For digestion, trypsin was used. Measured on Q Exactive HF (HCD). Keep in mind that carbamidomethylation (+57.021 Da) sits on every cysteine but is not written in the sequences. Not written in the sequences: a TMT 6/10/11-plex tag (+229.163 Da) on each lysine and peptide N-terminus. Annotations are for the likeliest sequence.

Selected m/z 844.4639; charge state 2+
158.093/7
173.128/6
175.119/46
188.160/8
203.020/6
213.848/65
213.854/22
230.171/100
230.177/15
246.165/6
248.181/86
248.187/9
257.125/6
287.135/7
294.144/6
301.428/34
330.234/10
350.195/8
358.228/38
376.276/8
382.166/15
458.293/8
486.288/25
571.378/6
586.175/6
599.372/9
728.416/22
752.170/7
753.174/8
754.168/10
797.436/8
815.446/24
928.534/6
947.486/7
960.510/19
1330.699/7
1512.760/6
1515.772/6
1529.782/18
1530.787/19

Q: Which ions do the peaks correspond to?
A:
tag ion 230.17
y_1 175.12
b_1 358.23
b_2 486.29
b_5 815.45
b_4 728.42
y_8 960.51
a_1 330.23
b_3 599.37
a_2 458.29
b_5-H2O 797.44
y_2-NH3 287.14
y_11 1330.70
y_1-NH3 158.09
b_6 928.53
a_3 571.38

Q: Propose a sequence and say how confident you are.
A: QQIQ(+0.98)SIQQSIER, 99%

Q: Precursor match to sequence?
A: The calculated m/z is 844.4625, so the error is +1.7 ppm.

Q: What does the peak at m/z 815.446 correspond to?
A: At m/z 815.446: b_5, corresponding to the first 5 residues (QQIQS), charge 1+.

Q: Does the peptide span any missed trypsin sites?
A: No, none.